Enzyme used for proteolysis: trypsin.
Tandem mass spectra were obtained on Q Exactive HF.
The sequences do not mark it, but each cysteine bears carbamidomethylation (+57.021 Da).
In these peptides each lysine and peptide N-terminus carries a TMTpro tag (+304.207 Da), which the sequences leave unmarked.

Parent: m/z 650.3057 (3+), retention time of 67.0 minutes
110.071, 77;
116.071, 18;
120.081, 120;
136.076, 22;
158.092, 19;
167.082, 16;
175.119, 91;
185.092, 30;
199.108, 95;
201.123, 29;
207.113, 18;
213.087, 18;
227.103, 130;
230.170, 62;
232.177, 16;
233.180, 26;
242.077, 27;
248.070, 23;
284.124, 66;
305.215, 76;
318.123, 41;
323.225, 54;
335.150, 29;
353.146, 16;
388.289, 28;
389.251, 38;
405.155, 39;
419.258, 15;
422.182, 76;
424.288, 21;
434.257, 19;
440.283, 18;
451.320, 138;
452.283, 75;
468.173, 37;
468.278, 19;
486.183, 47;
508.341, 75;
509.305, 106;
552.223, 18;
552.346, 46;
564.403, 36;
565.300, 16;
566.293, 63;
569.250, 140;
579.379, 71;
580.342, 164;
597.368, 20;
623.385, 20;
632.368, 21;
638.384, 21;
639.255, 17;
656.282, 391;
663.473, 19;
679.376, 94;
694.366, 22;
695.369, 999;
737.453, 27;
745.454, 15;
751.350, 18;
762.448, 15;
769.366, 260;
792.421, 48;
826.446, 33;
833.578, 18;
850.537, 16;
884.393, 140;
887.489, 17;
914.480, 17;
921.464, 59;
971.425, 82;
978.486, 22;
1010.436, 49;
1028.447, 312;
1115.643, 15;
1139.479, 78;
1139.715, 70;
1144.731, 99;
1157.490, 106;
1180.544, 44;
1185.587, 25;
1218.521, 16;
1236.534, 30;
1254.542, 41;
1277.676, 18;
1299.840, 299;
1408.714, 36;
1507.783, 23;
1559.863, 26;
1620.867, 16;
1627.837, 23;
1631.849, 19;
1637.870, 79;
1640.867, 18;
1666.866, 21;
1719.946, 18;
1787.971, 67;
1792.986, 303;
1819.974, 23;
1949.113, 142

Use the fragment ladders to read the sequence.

The neutral mass of the precursor (m/z 650.3057, 3+) is 1947.895 Da.

Take water plus a proton (19.018) as the start and read the y series from the C-terminus:
y1 175.119: +156.101 = R
y2 335.150: +160.031 = C(+57.02)
y3 422.182: +87.032 = S
y4 569.250: +147.068 = F
y5 656.282: +87.032 = S
y6 769.366: +113.084 = L/I
y7 884.393: +115.027 = D
y8 971.425: +87.032 = S
y9 1028.447: +57.022 = G
y10 1157.490: +129.043 = E
y11 1254.542: +97.052 = P
From the final y ion to the full peptide (MH+): 694.36 = a gap that this step does not resolve

Starting from a proton (1.007), the b series reads from the N-terminus:
b1 452.283: +451.276 = F with the terminal +304.21
b2 509.305: +57.022 = G
b3 580.342: +71.037 = A
b4 695.369: +115.027 = D
b5 792.421: +97.052 = P
b6 921.464: +129.043 = E
b7 978.486: +57.022 = G
b9 1180.544: +202.058 = a mass that would fit A + M, or D + S

The matching sequence is FGADPEGSDLSFSCR, which has a calculated mass of 1947.896 Da. Telling L from I takes more than these masses.

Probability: 99%
What each peak is: 120.081: Imm-F, 158.092: y1-NH3, 175.119: y1, 185.092: internal DP-CO, 199.108: internal PE-CO, 201.123: internal LS, 213.087: internal DP, 227.103: internal PE, 248.070: internal SC, 284.124: internal ADP, 305.215: whole tag, 318.123: y2-NH3, 335.150: y2, 405.155: y3-NH3, 422.182: y3, 424.288: a1, 452.283: b1, 486.183: internal PEGSD, 509.305: b2, 552.223: y4-NH3, 552.346: a3, 569.250: y4, 580.342: b3, 639.255: y5-NH3, 656.282: y5, 695.369: b4, 751.350: y6-H2O, 769.366: y6, 792.421: b5, 884.393: y7, 921.464: b6, 971.425: y8, 978.486: b7, 1010.436: y9-H2O, 1028.447: y9, 1139.479: y10-H2O, 1157.490: y10, 1180.544: b9, 1236.534: y11-H2O, 1254.542: y11